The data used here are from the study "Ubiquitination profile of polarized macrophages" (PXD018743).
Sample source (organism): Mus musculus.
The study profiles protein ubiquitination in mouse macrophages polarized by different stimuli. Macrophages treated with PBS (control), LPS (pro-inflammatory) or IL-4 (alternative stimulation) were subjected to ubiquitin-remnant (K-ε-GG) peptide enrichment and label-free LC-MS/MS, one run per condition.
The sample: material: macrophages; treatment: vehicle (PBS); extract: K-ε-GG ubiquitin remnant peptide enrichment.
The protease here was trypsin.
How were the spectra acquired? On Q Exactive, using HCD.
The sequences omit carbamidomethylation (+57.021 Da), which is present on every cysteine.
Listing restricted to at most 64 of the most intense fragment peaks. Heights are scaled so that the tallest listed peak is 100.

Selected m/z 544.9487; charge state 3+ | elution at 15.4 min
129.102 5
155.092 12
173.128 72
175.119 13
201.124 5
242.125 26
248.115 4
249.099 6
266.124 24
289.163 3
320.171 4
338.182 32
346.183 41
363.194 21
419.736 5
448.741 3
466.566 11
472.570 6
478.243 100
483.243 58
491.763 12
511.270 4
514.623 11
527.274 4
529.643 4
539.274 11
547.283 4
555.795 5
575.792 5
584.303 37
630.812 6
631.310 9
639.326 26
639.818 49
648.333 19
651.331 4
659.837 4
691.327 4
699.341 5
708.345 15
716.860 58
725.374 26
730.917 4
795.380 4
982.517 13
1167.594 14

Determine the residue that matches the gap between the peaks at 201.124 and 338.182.
Taking the difference yields 137.058, in agreement with histidine (H), residue mass 137.059.

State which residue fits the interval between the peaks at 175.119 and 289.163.
Measured gap 114.044 versus residue mass 114.043: a match to asparagine (N).

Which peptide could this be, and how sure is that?
TVHQGQSGLK(+114.04)HGNR [99%]

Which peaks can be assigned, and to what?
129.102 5 ?
155.092 12 ?
173.128 72 a2
175.119 13 y1
201.124 5 b2
242.125 26 y4(2+)
248.115 4 ?
249.099 6 ?
266.124 24 HQ internal
289.163 3 y2
320.171 4 b3-18
338.182 32 b3
346.183 41 y3
363.194 21 y5(2+)
419.736 5 y6(2+)
448.741 3 ?
466.566 11 ?
472.570 6 ?
478.243 100 y12(3+)
483.243 58 y4
491.763 12 y8(2+)
511.270 4 y13(3+)
514.623 11 ?
527.274 4 ?
529.643 4 ?
539.274 11 p-17(3+)
547.283 4 y9-17(2+)
555.795 5 y9(2+)
575.792 5 ?
584.303 37 y10(2+)
630.812 6 ?
631.310 9 ?
639.326 26 y11-18(2+)
639.818 49 y11-17(2+)
648.333 19 y11(2+)
651.331 4 ?
659.837 4 ?
691.327 4 ?
699.341 5 ?
708.345 15 y5-17
716.860 58 y12(2+)
725.374 26 y5
730.917 4 ?
795.380 4 b8
982.517 13 y8
1167.594 14 y10